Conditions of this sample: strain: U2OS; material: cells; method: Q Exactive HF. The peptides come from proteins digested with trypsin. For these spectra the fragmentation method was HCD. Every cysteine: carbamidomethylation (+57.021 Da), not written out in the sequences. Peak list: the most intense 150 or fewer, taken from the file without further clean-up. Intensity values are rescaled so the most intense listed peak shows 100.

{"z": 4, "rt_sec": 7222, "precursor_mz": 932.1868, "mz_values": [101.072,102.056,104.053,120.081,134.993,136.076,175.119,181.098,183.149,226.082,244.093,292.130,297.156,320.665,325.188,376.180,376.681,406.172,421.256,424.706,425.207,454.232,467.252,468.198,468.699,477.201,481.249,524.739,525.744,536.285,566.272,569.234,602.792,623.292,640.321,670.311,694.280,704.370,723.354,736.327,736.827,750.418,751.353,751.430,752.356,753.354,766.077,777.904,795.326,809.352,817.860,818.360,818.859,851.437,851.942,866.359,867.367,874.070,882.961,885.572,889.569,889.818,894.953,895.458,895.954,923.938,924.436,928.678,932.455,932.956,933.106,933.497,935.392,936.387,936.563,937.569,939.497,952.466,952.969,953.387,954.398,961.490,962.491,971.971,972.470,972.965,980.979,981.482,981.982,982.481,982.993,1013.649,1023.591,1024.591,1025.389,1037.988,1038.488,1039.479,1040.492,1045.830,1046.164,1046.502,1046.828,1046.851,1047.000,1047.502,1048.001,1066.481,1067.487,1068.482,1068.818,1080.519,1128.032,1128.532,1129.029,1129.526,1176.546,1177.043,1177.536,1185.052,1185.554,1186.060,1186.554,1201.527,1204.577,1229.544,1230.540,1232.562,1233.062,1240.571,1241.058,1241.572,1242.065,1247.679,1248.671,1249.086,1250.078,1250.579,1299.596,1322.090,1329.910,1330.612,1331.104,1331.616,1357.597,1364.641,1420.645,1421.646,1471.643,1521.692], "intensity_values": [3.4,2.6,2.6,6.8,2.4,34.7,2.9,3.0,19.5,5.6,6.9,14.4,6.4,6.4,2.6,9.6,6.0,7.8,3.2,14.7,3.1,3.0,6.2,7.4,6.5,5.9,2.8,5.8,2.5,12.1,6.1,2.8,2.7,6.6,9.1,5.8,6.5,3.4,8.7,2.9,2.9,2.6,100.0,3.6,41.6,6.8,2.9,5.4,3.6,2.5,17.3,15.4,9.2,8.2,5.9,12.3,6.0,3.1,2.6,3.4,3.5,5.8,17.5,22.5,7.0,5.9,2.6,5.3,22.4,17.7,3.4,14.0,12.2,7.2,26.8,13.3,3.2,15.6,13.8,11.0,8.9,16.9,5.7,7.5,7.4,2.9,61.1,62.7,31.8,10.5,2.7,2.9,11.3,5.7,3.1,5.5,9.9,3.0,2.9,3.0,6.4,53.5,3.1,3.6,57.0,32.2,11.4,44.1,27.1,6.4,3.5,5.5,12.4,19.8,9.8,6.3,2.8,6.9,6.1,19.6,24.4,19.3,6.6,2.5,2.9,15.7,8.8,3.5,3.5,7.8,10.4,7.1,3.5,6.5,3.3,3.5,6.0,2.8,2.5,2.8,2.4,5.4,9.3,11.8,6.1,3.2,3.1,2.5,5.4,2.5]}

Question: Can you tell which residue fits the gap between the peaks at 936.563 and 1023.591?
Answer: A difference of 87.028 is observed; it matches serine (S), residue mass 87.032.

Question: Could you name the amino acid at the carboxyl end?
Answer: That is arginine (R).

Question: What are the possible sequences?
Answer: DDRGSYTASIYQNYMGN(+0.98)SFSGYSHSPPLLQVNR, confident, 99%

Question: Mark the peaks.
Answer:
175.119 y1
936.563 y8
1023.591 y9
1247.679 y11
777.904 y14²⁺
851.437 y15²⁺
894.953 y16²⁺
952.466 y17²⁺
980.979 y18²⁺
1046.502 y19²⁺
1128.032 y20²⁺
1185.052 y21²⁺
1249.086 y22²⁺
1330.612 y23²⁺
694.280 b6
795.326 b7
866.359 b8
953.387 b9
477.201 b9²⁺
1066.481 b10
1229.544 b11
1357.597 b12
1471.643 b13
736.327 b13²⁺
817.860 b14²⁺
971.971 y18-H2O²⁺
1037.988 y19-NH3²⁺
1176.546 y21-NH3²⁺
1240.571 y22-NH3²⁺
1322.090 y23-NH3²⁺
935.392 b9-H2O
468.198 b9-H2O²⁺
524.739 b10-H2O²⁺
809.352 b14-NH3²⁺
1038.488 a10
292.130 int. YQ
406.172 int. YQN
569.234 int. YQNY
101.072 Imm-Q
104.053 Imm-M
120.081 Imm-F
136.076 Imm-Y
468.699 b9-H2O²⁺ iso1
736.827 b13²⁺ iso1
818.360 b14²⁺ iso1
818.859 b14²⁺ iso2
851.942 y15²⁺ iso1
867.367 b8 iso1
895.458 y16²⁺ iso1
895.954 y16²⁺ iso2
936.387 b9-H2O iso1
937.569 y8 iso1
952.969 y17²⁺ iso1
954.398 b9 iso1
972.470 y18-H2O²⁺ iso1
972.965 y18-H2O²⁺ iso2
981.482 y18²⁺ iso1
981.982 y18²⁺ iso2
982.481 y18²⁺ iso3
1024.591 y9 iso1
1047.000 y19²⁺ iso1
1047.502 y19²⁺ iso2
1048.001 y19²⁺ iso3
1067.487 b10 iso1
1068.482 b10 iso2
1128.532 y20²⁺ iso1
1129.029 y20²⁺ iso2
1129.526 y20²⁺ iso3
1177.043 y21-NH3²⁺ iso1
1177.536 y21-NH3²⁺ iso2
1185.554 y21²⁺ iso1
1186.060 y21²⁺ iso2
1186.554 y21²⁺ iso3
1230.540 b11 iso1
1331.104 y23²⁺ iso1
1331.616 y23²⁺ iso2

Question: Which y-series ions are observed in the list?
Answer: y1, y8, y9, y11, y14, y15, y16, y17, y18, y19, y20, y21, y22 and y23.

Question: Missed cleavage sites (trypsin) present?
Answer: Cleavage did not occur after R3; the total is 1.

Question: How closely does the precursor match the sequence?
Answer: Theoretical m/z = 932.1786, thus error = +8.8 ppm.

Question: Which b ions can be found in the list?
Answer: b6, b7, b8, b9, b10, b11, b12, b13 and b14.